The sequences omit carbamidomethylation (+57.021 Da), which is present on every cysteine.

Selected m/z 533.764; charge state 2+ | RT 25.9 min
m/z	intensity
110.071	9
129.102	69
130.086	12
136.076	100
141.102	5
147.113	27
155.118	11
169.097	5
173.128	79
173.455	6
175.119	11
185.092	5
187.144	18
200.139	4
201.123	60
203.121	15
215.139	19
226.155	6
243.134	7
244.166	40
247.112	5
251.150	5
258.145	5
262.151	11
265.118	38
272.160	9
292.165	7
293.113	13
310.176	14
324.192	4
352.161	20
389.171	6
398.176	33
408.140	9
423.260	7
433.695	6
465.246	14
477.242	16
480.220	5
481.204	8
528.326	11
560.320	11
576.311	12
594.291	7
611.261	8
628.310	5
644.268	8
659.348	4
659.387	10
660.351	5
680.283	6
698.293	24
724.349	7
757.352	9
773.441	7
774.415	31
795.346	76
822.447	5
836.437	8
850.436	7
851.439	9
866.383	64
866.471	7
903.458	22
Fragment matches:
m/z 110.071: imm(H)
m/z 129.102: y1-H2O
m/z 130.086: y1-NH3
m/z 136.076: imm(Y)
m/z 147.113: y1
m/z 265.118: a2
m/z 292.165: y2-H2O
m/z 293.113: b2
m/z 310.176: y2
m/z 352.161: DVH internal
m/z 408.140: b3
m/z 423.260: y3
m/z 465.246: DVHI internal
m/z 481.204: EDVH internal
m/z 560.320: y4
m/z 644.268: b5
m/z 659.387: y5
m/z 757.352: b6
m/z 774.415: y6
m/z 903.458: y7
Hits:
- YEDVHIYK: confident
Modifications: none
Formula: C50H71N11O15
Monoisotopic mass: 1065.5131 Da
Matched intensity: 40%
Neutral mass: 1065.513 Da

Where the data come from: Species listed for the study: Sulfurospirillum multivorans and Sulfurospirillum cavolei NBRC 109482. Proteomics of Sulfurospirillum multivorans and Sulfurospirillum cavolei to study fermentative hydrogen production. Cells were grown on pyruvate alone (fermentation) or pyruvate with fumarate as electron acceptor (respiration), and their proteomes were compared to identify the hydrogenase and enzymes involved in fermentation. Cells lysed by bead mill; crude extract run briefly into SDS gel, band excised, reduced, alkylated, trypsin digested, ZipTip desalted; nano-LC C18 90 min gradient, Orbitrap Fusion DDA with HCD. Sample conditions: material: cells; extract: crude extract, short SDS gel cleanup. The proteins underwent trypsin digestion. MS/MS on Orbitrap Fusion, fragmentation by HCD.